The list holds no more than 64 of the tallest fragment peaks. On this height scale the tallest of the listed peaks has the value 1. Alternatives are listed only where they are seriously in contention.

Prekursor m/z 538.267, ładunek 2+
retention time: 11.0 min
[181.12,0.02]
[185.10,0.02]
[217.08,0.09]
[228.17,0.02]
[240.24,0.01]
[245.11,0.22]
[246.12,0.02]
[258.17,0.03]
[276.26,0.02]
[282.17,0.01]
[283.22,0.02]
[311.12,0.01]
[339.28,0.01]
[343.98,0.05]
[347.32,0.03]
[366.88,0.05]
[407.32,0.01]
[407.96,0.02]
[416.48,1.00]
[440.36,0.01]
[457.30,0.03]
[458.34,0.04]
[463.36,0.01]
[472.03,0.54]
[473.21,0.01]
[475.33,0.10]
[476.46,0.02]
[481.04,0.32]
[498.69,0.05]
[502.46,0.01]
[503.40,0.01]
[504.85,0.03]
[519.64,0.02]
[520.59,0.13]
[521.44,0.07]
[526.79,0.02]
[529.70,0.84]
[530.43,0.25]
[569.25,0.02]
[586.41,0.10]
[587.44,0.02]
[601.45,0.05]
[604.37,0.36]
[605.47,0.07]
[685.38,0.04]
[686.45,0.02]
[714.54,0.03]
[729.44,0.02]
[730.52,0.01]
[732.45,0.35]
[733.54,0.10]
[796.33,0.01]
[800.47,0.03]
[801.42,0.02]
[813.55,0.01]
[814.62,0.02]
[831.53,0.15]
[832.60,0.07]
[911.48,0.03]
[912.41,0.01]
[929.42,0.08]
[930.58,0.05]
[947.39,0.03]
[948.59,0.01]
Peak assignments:
347.32	y3 +AEK
475.33	y4 +Q
604.37	y5 +E
732.45	y6 +K
366.88	y6++
831.53	y7 +V
416.48	y7++
481.04	y8++ +E
245.11	b2 +DE
601.45	b5 +VKE
729.44	b6 +Q
800.47	b7 +A
929.42	b8 +E
258.17	y2-H2O
457.30	y4-H2O
458.34	y4-NH3
586.41	y5-H2O
714.54	y6-H2O
472.03	y8-H2O++
911.48	b8-H2O
217.08	a2
529.70	precursor-H2O++
476.46	y4 isotope
587.44	y5-H2O isotope
605.47	y5 isotope
730.52	b6 isotope
733.54	y6 isotope
801.42	b7 isotope
832.60	y7 isotope
930.58	b8 isotope
Proposed sequence: DEVKEQAEK 99%
Modified residues: none; Elemental formula: C44H74N12O19; Calculated mass: 1074.5193 Da; Bonds covered: 8 of 8; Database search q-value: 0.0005; Measured neutral mass: 1074.519 Da; Residues whose order the peaks leave open: none

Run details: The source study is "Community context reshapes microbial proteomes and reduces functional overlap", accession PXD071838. The sample was digested using trypsin. The data were collected using CID fragmentation. Expect fragment mass errors of up to 0.5 m/z.